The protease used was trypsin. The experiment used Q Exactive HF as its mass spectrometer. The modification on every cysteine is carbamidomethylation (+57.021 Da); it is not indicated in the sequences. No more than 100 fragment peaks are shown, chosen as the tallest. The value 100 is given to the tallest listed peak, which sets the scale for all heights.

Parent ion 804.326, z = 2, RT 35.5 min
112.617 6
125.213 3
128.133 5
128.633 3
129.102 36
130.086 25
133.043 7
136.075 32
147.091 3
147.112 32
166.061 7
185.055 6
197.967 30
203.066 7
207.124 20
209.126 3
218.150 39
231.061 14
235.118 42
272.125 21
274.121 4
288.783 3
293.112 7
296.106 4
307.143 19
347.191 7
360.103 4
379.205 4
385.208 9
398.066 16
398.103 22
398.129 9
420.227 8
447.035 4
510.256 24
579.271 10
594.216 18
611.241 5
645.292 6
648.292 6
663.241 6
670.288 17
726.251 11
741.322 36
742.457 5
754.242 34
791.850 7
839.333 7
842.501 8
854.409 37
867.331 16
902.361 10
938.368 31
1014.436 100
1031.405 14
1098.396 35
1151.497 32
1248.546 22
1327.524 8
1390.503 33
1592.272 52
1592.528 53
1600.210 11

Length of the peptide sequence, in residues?
13 residues.

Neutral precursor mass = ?
1606.637 Da. Working: subtract the proton mass 1.00728 from the m/z, then multiply by 2.

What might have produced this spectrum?
DDEPHCLACYEAK
Confidence in the match: 99%
Next best: nothing close

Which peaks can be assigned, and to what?
y1-H2O (129.102), y1-NH3 (130.086), C(cam) immonium (133.043), Y immonium (136.075), y1 (147.112), a2 (203.066), int. PH-CO (207.124), y2 (218.150), b2 (231.061), int. PH (235.118), int. CL (274.121), int. YE (293.112), y3 (347.191), b3 (360.103), y4 (510.256), int. PHCLA (579.271), b5 (594.216), y5 (670.288), a6 (726.251), y6 (741.322), b6 (754.242), a7 (839.333), y7 (854.409), b7 (867.331), b8 (938.368), y8 (1014.436), b9 (1098.396), y9 (1151.497), y10 (1248.546), b11 (1390.503)

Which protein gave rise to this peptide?
LIMPETin (B1AAM6), residues 302 to 314; it is shared, with other genes numbering 1.

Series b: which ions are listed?
b2, b3, b5, b6, b7, b8, b9 and b11.

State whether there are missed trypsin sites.
No site was missed.